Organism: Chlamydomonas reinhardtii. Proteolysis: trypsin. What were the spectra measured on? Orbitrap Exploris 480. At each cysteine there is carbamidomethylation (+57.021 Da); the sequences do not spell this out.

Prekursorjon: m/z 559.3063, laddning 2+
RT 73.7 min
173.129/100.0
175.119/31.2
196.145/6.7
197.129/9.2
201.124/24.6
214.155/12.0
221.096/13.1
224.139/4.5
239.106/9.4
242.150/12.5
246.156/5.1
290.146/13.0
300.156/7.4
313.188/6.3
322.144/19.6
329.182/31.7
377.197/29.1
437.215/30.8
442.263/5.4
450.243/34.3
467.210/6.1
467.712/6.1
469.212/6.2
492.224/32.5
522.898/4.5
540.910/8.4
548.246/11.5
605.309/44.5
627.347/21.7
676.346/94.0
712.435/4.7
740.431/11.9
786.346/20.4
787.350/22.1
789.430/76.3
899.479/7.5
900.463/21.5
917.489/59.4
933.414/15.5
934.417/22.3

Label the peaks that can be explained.
175.119 (y1 +R), 246.156 (y2 +A), 377.197 (y3 +M), 492.224 (y4 +D), 605.309 (y5 +L), 676.346 (y6 +A), 789.430 (y7 +L), 917.489 (y8 +Q), 201.124 (b2 +SI), 329.182 (b3 +Q), 442.263 (b4 +L), 899.479 (y8-H2O), 900.463 (y8-NH3), 450.243 (y8-H2O++), 173.129 (a2), 214.155 (internal IQ-CO), 242.150 (internal IQ), 300.156 (internal ALD), 313.188 (internal QLA)

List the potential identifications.
1. SIQLALDMAR: 99%

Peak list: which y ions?
y1, y2, y3, y4, y5, y6, y7 and y8.

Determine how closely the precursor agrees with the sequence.
Compared with the calculated m/z (559.3053), the error amounts to +1.7 ppm.

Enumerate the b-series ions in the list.
b2, b3 and b4.

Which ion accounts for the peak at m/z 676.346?
The ion y6 accounts for m/z 676.346: the last 6 residues (ALDMAR), charge 1+.